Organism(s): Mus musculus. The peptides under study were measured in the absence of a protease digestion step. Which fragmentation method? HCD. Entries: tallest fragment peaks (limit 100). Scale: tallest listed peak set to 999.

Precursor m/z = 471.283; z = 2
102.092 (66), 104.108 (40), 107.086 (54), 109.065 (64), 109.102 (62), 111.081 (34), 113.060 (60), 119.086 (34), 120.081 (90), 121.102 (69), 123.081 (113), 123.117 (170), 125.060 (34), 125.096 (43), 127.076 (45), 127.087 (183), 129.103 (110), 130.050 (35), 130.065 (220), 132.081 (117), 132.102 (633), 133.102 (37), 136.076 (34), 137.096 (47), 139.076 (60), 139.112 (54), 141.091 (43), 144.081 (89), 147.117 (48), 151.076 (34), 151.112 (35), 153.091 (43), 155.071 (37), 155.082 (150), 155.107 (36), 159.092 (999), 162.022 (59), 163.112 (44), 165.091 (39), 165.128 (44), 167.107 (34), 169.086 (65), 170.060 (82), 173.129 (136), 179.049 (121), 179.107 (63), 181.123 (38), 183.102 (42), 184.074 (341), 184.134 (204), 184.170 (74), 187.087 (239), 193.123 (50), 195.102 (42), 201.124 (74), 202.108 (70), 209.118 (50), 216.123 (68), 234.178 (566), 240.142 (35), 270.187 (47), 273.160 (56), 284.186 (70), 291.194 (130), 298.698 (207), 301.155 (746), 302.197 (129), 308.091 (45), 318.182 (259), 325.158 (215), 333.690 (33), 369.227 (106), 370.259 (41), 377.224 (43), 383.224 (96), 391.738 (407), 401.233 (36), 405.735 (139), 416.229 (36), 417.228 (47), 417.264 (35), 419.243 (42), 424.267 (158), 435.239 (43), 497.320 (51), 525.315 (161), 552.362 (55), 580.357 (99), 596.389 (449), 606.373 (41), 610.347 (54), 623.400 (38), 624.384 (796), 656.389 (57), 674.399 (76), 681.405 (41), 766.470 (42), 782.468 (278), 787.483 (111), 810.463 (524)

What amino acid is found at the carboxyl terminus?
Leucine or isoleucine (L/I).

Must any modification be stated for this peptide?
Modifications to report: none.

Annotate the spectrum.
132.102 [y(1) +I], 318.182 [y(2) +W], 674.399 [y(5) +RTV], 787.483 [y(6) +L], 155.082 [b(2) +GP], 424.267 [b(4) +LR], 525.315 [b(5) +T], 624.384 [b(6) +V], 810.463 [b(7) +W], 405.735 [b(7)²⁺], 656.389 [y(5)-H2O], 606.373 [b(6)-H2O], 127.087 [a(2)], 497.320 [a(5)], 596.389 [a(6)], 782.468 [a(7)], 159.092 [immonium W]

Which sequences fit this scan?
GPLRTVWI
Probability correct: 0.99

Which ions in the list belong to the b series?
b2, b4, b5, b6 and b7.

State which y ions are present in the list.
y1, y2, y5 and y6.

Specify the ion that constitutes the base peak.
Peak m/z 159.092 -> immonium W: the immonium ion of tryptophan.